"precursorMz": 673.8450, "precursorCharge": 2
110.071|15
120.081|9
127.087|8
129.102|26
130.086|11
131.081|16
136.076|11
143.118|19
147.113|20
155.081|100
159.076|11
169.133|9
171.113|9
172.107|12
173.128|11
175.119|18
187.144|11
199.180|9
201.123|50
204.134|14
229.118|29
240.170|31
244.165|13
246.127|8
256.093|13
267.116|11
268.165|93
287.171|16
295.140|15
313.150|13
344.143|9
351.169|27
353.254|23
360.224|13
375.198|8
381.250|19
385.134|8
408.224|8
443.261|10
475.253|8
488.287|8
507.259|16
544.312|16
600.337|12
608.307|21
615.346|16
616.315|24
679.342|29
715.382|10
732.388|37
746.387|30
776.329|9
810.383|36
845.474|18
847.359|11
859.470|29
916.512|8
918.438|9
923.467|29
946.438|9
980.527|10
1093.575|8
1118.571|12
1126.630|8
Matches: {"VEDSALGSLDNVK": "fairly confident, 90%"}
Precursor mass error: +2.2 ppm; Intensity explained: 20%; Order taken from the database: V1-E2, G7-L9, N11-V12
Explained peaks: 147.113 (y1) | 360.224 (y3) | 475.253 (y4) | 732.388 (y7) | 845.474 (y8) | 916.512 (y9) | 1118.571 (y11) | 229.118 (b2) | 344.143 (b3) | 129.102 (y1-H2O) | 130.086 (y1-NH3) | 201.123 (a2)

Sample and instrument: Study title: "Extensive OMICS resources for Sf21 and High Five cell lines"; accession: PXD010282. The study covers Spodoptera frugiperda and Trichoplusia ni. Digestion protease: trypsin. Fragments with a clear isotope pattern were recalculated as singly charged ions.